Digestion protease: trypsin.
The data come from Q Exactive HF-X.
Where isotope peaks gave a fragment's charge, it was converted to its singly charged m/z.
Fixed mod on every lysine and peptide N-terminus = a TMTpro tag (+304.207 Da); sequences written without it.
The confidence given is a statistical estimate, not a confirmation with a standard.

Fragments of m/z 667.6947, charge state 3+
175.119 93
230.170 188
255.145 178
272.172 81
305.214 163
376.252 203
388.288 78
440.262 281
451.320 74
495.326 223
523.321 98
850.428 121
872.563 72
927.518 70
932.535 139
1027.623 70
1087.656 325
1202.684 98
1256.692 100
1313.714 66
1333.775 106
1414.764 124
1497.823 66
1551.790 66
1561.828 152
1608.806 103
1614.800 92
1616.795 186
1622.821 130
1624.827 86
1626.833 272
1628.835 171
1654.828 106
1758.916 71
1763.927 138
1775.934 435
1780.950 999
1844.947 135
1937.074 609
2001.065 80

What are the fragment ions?
y1+ +R 175.119
y2+ +P 272.172
y4+ +PA 440.262
y5+ +K 872.563
y7+ +NT 1087.656
y8+ +D 1202.684
b1+ +A 376.252
b2+ +F 523.321
b8+ 1561.828
y2-NH3+ 255.145
y9-H2O+ 1313.714
y10-CH4SO+ 1414.764
y11-NH3+ 1608.806
b5-CH4SO+ 850.428
b8-CH4SO+ 1497.823
a2+ 495.326
prec+ 2001.065
cleaved tag 305.214

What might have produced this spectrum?
AFM(ox)EDNTKPAPR
How sure: confident, 99%